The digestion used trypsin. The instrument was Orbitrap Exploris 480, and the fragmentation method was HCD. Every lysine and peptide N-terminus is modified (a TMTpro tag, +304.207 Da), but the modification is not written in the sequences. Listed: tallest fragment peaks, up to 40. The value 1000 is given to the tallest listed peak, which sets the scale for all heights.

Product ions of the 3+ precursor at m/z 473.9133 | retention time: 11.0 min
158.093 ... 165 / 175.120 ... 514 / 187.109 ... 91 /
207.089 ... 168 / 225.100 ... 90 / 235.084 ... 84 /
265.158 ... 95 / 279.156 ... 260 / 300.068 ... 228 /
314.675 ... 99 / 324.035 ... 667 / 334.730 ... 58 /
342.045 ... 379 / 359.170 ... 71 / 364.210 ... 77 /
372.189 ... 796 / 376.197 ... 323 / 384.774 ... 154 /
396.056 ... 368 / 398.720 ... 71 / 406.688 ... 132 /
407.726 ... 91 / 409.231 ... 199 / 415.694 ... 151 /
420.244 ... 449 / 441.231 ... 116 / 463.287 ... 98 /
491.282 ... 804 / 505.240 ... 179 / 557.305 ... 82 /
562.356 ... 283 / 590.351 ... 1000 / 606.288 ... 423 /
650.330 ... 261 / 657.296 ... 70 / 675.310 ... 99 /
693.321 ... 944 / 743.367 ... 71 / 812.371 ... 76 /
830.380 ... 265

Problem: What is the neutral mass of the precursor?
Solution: In daltons, 1418.718, from (m/z − 1.00728) × 3.

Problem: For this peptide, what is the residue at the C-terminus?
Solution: That is arginine (R).

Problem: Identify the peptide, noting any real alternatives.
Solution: DAVHSTEGSGR (confidence 99%)

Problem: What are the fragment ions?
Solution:
mz,ion
158.093,y_1-NH3
175.120,y_1
207.089,HS-H2O internal
225.100,HS internal
359.170,y_4-NH3
364.210,b_4^2+
376.197,y_4
398.720,b_5-H2O^2+
406.688,y_8-H2O^2+
407.726,b_5^2+
415.694,y_8^2+
420.244,b_1
463.287,a_2
491.282,b_2
505.240,y_5
562.356,a_3
590.351,b_3
606.288,y_6
675.310,y_7-H2O
693.321,y_7
812.371,y_8-H2O
830.380,y_8

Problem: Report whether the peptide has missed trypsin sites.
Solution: The peptide contains none.

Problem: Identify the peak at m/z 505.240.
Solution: Ion y_5 is the peak at m/z 505.240: the last 5 residues (EGSGR), charge 1+.

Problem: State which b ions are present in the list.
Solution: b1, b2, b3, b4 and b5.